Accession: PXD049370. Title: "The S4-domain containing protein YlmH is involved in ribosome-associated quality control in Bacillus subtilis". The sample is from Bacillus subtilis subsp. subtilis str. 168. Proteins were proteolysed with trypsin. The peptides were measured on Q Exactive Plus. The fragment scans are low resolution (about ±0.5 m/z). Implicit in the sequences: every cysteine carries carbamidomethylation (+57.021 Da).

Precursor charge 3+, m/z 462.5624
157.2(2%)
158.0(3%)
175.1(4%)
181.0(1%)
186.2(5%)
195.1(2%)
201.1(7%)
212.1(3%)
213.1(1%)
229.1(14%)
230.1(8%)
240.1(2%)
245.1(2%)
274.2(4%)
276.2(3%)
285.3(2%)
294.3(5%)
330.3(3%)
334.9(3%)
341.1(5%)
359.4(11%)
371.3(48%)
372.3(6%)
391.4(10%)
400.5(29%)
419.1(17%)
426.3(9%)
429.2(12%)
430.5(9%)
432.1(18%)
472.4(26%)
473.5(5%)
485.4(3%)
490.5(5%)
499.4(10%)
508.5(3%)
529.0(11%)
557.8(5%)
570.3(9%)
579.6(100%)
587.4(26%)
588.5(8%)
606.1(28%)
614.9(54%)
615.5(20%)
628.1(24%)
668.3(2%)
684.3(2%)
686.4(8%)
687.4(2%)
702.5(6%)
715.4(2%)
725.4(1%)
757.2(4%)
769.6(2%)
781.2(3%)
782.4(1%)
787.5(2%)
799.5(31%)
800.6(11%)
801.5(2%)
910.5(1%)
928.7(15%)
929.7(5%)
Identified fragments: y1+ +R 175.1 | y2+ +V 274.2 | y3+ +P 371.3 | y4+ +T 472.4 | y5+ +D 587.4 | y6+ +D 702.5 | y9++ +KEP 529.0 | y10++ +T 579.6 | y11++ +A 614.9 | b2+ +(+26)-MA 229.1 | b3+ +T 330.3 | b9++ 508.5 | b9-H2O++ 499.4 | a2+ 201.1 | b7-H2O++ or y7-H2O++ 391.4 | y7++ or b7++ 400.5 | y11-H2O++ or b11++ 606.1 | y7+ or b7+ 799.5 | y3+ isotope 372.3 | y4+ isotope 473.5 | y5+ isotope 588.5
Peptide matches: {"(+26)-MATKEPDDTPVR": "fairly high"}
Mods: an acetaldehyde adduct on the N-terminus
Precursor mass error: -0.2 ppm
Share of listed intensity explained: 63%
Bond coverage: 9 of 11
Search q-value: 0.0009
Source protein: DEAD-box ATP-dependent RNA helicase CshA (cshA, P96614)
Position in protein: 422-433